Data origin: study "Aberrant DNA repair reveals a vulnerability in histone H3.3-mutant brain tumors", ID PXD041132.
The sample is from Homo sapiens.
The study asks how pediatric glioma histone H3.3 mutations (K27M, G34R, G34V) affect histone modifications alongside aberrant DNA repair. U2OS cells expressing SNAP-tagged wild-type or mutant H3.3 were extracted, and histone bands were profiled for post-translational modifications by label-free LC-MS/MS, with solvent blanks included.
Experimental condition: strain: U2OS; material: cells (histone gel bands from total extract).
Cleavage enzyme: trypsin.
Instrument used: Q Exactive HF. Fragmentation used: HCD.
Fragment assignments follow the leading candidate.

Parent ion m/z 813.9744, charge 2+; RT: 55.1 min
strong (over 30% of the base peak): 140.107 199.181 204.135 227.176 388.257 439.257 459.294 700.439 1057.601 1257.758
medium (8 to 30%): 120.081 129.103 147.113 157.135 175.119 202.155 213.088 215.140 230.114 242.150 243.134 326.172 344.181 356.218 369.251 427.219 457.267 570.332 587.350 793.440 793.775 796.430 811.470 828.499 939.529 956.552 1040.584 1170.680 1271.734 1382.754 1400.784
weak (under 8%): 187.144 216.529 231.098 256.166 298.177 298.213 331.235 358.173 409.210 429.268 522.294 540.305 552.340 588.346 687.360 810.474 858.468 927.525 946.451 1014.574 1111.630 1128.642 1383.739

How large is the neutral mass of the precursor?
Applying (m/z − 1.00728) × 2 yields 1625.934 Da.

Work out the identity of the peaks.
147.113 y1 +K, 204.135 y2 +G, 388.257 y3 +K[Propionyl], 459.294 y4 +A, 587.350 y5 +Q, 700.439 y6 +L, 828.499 y7 +Q, 956.552 y8 +Q, 1057.601 y9 +T, 1170.680 y10 +L, 1271.734 y11 +T, 1400.784 y12 +E, 227.176 b2 +II, 356.218 b3 +E, 457.267 b4 +T, 927.525 b8, 129.103 y1-H2O, 570.332 y5-NH3, 811.470 y7-NH3, 939.529 y8-NH3, 1382.754 y12-H2O, 1383.739 y12-NH3, 439.257 b4-H2O, 552.340 b5-H2O, 199.181 a2, 187.144 internal-TL-CO, 213.088 internal-ET-H2O, 215.140 internal-TL, 230.114 internal-TQ, 231.098 internal-ET, 242.150 internal-QL, 243.134 internal-IE, 256.166 internal-AK[Propionyl], 326.172 internal-IET-H2O, 344.181 internal-IET, 358.173 internal-TQQ

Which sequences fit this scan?
* IIETLTQQLQAK[Propionyl]GK | probable, 90%